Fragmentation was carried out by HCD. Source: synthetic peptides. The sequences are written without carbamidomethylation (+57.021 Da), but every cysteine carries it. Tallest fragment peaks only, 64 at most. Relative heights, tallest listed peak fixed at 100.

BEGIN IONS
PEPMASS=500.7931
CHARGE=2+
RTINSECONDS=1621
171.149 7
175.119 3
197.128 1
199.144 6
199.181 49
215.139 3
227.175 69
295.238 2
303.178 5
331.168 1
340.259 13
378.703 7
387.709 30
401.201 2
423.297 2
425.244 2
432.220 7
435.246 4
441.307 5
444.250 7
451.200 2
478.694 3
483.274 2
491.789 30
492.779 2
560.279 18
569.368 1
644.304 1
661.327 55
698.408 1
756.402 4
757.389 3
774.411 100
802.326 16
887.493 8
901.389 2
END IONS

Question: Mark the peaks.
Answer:
175.119,y1 +R
303.178,y2 +Q
432.220,y3 +E
560.279,y4 +Q
661.327,y5 +T
331.168,y5²⁺
774.411,y6 +L
387.709,y6²⁺
887.493,y7 +L
444.250,y7²⁺
227.175,b2 +LL
340.259,b3 +L
441.307,b4 +T
569.368,b5 +Q
698.408,b6 +E
644.304,y5-NH3
756.402,y6-H2O
757.389,y6-NH3
378.703,y6-H2O²⁺
435.246,y7-H2O²⁺
423.297,b4-H2O
199.181,a2
491.789,precursor-H2O²⁺
197.128,internal LT-H2O
215.139,internal LT

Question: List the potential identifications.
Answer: LLLTQEQR
Assignment confidence: 99%
Lower-ranked matches: none

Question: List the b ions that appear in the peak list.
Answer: b2, b3, b4, b5 and b6.

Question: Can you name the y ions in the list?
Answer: y1, y2, y3, y4, y5, y6 and y7.

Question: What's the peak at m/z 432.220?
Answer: Peak m/z 432.220 -> y3: the last 3 residues (EQR), charge 1+.

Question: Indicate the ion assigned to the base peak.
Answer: The peak at m/z 774.411 comes from y6, that is, the last 6 residues (LTQEQR), charge 1+.